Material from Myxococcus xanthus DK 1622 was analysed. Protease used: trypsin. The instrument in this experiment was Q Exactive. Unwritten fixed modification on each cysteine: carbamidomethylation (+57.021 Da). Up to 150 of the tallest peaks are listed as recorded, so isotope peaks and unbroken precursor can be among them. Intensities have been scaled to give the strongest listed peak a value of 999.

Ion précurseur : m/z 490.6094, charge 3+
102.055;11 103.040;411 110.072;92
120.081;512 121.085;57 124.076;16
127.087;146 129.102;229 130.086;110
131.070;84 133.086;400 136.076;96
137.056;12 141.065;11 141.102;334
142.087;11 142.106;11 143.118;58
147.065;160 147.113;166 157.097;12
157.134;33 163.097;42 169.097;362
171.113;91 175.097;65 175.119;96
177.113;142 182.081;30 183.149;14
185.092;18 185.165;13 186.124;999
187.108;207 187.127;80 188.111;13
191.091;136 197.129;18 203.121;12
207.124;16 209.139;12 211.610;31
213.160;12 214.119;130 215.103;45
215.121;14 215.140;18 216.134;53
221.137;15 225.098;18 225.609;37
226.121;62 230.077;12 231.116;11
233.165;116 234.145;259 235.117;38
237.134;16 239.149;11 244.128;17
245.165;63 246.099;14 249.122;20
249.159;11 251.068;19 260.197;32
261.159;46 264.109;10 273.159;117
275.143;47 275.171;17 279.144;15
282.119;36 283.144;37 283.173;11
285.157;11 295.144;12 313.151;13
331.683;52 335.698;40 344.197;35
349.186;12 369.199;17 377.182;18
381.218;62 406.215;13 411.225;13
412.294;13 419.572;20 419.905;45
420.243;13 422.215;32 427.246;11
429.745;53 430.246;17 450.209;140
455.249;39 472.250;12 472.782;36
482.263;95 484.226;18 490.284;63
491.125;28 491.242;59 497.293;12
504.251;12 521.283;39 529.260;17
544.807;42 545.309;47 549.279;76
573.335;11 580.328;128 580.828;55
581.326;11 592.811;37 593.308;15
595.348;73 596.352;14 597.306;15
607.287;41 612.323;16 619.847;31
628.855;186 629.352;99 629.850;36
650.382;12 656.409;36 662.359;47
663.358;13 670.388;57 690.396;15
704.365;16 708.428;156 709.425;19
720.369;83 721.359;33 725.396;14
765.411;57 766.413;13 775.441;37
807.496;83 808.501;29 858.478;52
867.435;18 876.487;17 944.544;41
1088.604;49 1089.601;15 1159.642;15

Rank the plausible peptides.
NVPAGSHVLLTFSK (near certain, 99%)

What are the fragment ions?
mz,ion
186.124,a2
120.081,imm. F
234.145,y2
129.102,y1-H2O
628.855,y12++
147.113,y1
708.428,y6
450.209,internal-PAGSH
214.119,b2
580.328,y11++
130.086,y1-NH3
629.352,y12++ 13C
482.263,y4
110.072,imm. H
807.496,y7
187.127,a2 13C
549.279,internal-PAGSHV
595.348,y5
226.121,internal-PAG
381.218,y3
121.085,imm. F 13C
580.828,y11++ 13C
216.134,y2-H2O
1088.604,y10
662.359,b13++
545.309,b11++
544.807,y10++
944.544,y8
472.782,y8++
629.850,y12++ 13C2
282.119,internal-GSH
619.847,y12-H2O++
808.501,y7 13C
419.572,y12+++
709.425,y6 13C
1159.642,y11
1089.601,y10 13C
596.352,y5 13C
215.121,b2 13C
313.151,internal-PAGS
581.326,y11++ 13C2
283.173,a3
264.109,internal-GSH-H2O